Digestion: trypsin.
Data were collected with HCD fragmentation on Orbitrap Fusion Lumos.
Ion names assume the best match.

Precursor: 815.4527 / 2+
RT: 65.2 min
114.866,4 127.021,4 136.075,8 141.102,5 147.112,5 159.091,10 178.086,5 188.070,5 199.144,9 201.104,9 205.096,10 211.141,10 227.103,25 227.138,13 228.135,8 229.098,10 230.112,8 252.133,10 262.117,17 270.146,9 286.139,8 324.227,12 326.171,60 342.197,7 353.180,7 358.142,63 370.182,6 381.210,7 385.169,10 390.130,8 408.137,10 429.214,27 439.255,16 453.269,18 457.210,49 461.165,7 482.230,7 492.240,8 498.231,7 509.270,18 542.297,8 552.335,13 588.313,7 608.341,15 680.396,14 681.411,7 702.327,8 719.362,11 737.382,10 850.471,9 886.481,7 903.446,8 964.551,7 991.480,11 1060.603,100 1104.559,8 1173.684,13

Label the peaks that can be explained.
147.112 y1; 201.104 a2; 211.141 internal-IP; 227.103 internal-PE; 228.135 internal-VQ; 229.098 b2; 324.227 internal-IPI; 326.171 internal-PEV; 358.142 b3; 381.210 y3; 429.214 a4; 439.255 internal-PEVI; 453.269 internal-PILE; 457.210 b4; 492.240 y4-NH3; 509.270 y4; 552.335 internal-PILEV; 608.341 y5; 680.396 internal-PILEVQ; 719.362 y6-H2O; 737.382 y6; 850.471 y7; 1060.603 y9; 1173.684 y10

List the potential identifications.
- MPEVIPILEVQFSK: 0.99

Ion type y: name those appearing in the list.
y1, y3, y4, y5, y6, y7, y9 and y10.

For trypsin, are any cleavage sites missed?
No missed cleavages.

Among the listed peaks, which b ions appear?
b2, b3 and b4.